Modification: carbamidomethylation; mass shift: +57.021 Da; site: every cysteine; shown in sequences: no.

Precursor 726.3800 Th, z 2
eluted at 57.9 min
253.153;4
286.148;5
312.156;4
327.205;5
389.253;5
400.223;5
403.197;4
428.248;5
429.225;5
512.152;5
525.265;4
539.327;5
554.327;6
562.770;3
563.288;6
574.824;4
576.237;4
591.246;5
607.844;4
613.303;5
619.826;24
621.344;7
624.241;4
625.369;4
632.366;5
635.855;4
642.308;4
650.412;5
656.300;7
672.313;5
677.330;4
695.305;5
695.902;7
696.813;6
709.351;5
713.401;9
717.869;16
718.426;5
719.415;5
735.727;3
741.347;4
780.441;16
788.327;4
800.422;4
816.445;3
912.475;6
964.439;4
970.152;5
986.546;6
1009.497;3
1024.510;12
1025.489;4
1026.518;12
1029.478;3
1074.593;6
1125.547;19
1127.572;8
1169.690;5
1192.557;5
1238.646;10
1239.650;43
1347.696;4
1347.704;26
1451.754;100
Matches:
#1 NVITDEMLFNKK: 90%
Calculated mass: 1450.7490 Da; Precursor error: -2.4 ppm; Explained intensity: 43%; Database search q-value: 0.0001; From protein: Protein kinase domain-containing protein (Fjoh_0062, A5FNW3); Location: 319-330; Organism: Flavobacterium johnsoniae
Peak identities: y3 (389.253) | y6 (780.441) | y8 (1024.510) | y9 (1125.547) | y9 2+ (563.288) | y10 (1238.646) | y10 2+ (619.826) | b3 (327.205) | b4 (428.248) | b6 (672.313) | y5-NH3 (632.366) | b5-H2O (525.265) | parent-NH3 2+ (717.869) | parent (1451.754)

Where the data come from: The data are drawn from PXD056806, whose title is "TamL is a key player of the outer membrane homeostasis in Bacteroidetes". The sample material stems from Flavobacterium johnsoniae. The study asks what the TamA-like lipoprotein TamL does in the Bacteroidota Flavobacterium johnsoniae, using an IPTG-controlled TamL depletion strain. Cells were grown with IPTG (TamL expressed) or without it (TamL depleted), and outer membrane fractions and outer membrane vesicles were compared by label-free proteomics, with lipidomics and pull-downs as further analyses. Sample details: medium: CYE medium. Enzyme used for proteolysis: trypsin. Spectra from timsTOF Pro.